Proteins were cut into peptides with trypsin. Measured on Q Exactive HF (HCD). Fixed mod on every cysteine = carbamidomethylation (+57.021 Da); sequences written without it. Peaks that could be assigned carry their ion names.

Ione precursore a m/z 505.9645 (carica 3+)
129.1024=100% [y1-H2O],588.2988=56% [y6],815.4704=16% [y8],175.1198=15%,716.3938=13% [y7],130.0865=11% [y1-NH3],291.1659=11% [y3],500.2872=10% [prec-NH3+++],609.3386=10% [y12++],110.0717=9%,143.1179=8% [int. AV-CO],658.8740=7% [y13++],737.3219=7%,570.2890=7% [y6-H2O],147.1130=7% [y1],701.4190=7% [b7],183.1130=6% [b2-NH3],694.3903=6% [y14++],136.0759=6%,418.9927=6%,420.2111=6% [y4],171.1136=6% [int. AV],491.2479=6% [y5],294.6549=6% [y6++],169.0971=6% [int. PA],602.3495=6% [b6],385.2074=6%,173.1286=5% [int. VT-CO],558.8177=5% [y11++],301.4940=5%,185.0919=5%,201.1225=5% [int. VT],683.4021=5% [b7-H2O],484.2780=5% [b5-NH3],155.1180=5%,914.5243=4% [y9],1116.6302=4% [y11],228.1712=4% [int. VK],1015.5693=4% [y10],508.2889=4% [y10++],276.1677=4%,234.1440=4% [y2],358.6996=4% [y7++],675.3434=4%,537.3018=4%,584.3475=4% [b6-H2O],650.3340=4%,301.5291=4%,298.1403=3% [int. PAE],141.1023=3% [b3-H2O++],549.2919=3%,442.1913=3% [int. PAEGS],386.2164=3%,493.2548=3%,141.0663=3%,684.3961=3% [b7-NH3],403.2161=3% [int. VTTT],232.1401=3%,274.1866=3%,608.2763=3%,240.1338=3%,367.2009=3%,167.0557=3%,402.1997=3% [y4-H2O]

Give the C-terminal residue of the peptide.
That is lysine (K).

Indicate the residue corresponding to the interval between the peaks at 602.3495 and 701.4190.
That is a gap of 99.0695, so it matches valine (V) (residue mass 99.0684).

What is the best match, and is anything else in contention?
KAVTTTVVKPAEGSK, secure, 99%

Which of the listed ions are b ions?
b6 and b7.

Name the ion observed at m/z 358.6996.
Peak m/z 358.6996 -> y7++: the last 7 residues (KPAEGSK), charge 2+.

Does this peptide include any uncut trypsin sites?
Missed sites: 1, after K1.